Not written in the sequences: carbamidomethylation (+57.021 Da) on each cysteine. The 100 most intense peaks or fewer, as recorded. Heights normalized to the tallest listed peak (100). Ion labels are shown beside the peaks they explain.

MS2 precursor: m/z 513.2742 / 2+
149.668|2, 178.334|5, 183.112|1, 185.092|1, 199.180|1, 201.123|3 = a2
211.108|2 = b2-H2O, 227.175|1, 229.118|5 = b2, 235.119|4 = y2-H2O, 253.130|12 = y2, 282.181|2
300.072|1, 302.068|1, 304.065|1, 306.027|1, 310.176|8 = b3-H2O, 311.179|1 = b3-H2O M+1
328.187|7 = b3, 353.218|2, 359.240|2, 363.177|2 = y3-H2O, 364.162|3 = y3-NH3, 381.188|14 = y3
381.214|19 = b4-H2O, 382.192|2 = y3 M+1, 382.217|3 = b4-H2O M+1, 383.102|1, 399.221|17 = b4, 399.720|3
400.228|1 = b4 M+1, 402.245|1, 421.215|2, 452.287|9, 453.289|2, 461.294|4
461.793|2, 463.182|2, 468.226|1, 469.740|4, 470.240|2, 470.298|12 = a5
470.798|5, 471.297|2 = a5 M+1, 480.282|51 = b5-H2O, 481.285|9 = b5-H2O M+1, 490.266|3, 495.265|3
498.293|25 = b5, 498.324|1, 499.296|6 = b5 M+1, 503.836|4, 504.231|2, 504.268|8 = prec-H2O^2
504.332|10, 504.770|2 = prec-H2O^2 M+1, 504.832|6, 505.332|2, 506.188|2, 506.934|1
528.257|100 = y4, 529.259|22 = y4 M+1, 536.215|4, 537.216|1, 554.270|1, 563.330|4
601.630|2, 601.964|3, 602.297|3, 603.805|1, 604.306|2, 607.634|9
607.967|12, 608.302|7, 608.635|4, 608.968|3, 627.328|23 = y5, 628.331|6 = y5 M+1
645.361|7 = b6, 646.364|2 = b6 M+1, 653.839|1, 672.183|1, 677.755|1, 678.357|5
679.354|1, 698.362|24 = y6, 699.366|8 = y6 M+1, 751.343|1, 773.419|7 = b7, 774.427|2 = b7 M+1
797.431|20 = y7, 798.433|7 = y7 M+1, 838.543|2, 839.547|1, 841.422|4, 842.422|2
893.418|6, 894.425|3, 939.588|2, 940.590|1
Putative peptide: EVVAVFQPH (prob. 0.99)
PTMs: none | Calculated monoisotopic mass: 1024.5342 Da | Error: -0.3 ppm | Matched intensity: 71% | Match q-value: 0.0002 | Neutral mass: 1024.534 Da | Peptide ends: one end was not made by the enzyme

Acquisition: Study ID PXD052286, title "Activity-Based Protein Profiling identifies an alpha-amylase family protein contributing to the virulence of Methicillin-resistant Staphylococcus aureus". The origin of the sample is Staphylococcus aureus. Experimental condition: strain: USA300 JE2; material: cells; medium: tryptic soy agar with 100 mM MgCl2; time: 24 h growth; extract: streptavidin enrichment of probe-labelled proteins. The protein sample was treated with trypsin for digestion. Which instrument and fragmentation? LTQ Orbitrap and CID.